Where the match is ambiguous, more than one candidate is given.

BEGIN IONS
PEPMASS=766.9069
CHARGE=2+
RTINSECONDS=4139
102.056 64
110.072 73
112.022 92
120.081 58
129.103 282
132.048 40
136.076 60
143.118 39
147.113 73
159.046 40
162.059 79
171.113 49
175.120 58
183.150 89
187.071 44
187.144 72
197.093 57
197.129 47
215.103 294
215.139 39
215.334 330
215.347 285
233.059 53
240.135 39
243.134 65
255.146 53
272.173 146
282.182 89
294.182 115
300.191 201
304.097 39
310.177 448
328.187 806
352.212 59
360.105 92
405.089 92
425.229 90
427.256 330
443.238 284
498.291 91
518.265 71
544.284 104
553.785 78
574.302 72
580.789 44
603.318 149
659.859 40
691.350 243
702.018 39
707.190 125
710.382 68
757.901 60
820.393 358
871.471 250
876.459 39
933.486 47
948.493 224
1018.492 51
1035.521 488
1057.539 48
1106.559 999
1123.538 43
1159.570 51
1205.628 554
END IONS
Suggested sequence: (ac)-ATIVASKEFTGNPR [confident, 99%]
Elemental formula: C67H109N19O22
Precursor error: -0.1 ppm
Protein: Arginine--tRNA ligase, cytoplasmic (At1g66530, Q9C713)
Precursor neutral mass: 1531.799 Da
Matched peaks: 175.120 y1; 272.173 y2; 443.238 y4; 544.284 y5; 691.350 y6; 820.393 y7; 948.493 y8; 1035.521 y9; 518.265 y9++; 1106.559 y10; 553.785 y10++; 1205.628 y11; 603.318 y11++; 659.859 y12++; 710.382 y13++; 215.103 b2; 328.187 b3; 427.256 b4; 498.291 b5; 574.302 b11++; 255.146 y2-NH3; 425.229 y4-H2O; 1018.492 y9-NH3; 197.093 b2-H2O; 310.177 b3-H2O; 300.191 a3; 757.901 parent-H2O++; 143.118 int(VA-CO); 171.113 int(VA); 187.144 int(TI-CO); 197.129 int(TI-H2O); 215.139 int(TI); 102.056 Imm-E; 120.081 Imm-F

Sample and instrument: The sample material stems from Arabidopsis thaliana. The sample: strain: Col-0; material: leaf (rosette); genotype: wild type; time: 6 weeks; extract: TCA/acetone extract, SCX peptide enrichment. The sample was digested using trypsin. Acquisition instrument: Q Exactive HF-X.